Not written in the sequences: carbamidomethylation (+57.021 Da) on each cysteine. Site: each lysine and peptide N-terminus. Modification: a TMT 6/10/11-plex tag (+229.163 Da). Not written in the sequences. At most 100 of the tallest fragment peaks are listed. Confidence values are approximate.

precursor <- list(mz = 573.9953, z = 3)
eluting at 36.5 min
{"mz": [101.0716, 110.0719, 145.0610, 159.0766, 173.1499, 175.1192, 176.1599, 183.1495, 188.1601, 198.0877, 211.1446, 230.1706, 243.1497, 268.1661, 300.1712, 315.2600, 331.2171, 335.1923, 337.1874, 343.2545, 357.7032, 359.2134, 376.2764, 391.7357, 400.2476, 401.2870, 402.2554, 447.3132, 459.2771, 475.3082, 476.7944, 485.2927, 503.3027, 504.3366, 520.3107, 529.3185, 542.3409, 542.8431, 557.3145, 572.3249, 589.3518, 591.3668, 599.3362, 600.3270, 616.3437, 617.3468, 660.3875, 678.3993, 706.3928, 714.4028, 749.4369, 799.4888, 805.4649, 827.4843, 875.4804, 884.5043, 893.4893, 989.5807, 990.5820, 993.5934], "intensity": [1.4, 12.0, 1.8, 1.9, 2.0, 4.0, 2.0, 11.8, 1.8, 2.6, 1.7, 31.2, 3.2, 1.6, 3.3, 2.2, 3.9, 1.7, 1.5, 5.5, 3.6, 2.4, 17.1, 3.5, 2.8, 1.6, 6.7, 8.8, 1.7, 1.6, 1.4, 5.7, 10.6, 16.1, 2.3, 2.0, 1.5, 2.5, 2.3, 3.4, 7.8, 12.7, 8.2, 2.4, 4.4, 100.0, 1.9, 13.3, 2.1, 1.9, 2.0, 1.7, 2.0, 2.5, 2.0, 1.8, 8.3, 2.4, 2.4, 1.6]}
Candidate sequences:
  TATNPIGSASSGAK | 0.99
Precursor error: +4.2 ppm; Matched intensity: 76%; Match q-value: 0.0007; Protein: Titin (Ttn, A2ASS6); Location: 9018-9031; Species: Mus musculus; Peptide ends: one end was not made by the enzyme; Residues whose order the peaks leave open: none
Ion assignments: 376.2764 (y1 +K), 447.3132 (y2 +A), 504.3366 (y3 +G), 591.3668 (y4 +S), 678.3993 (y5 +S), 749.4369 (y6 +A), 893.4893 (y8 +GS), 331.2171 (b1 +T), 402.2554 (b2 +A), 503.3027 (b3 +T), 617.3468 (b4 +N), 714.4028 (b5 +P), 827.4843 (b6 +I), 884.5043 (b7 +G), 660.3875 (y5-18), 875.4804 (y8-18), 485.2927 (b3-18), 599.3362 (b4-18), 475.3082 (a3), 589.3518 (a4), 799.4888 (a6), 145.0610 (GS internal), 159.0766 (SA internal), 183.1495 (PI-28 internal), 211.1446 (PI internal), 268.1661 (PIG internal), 230.1706 (tag ion)

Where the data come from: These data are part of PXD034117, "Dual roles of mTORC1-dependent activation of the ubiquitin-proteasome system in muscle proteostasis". Sample source (organism): Mus musculus. Sample details: material: skeletal muscle. Digestion: trypsin. Tandem mass spectra were obtained on Q Exactive HF.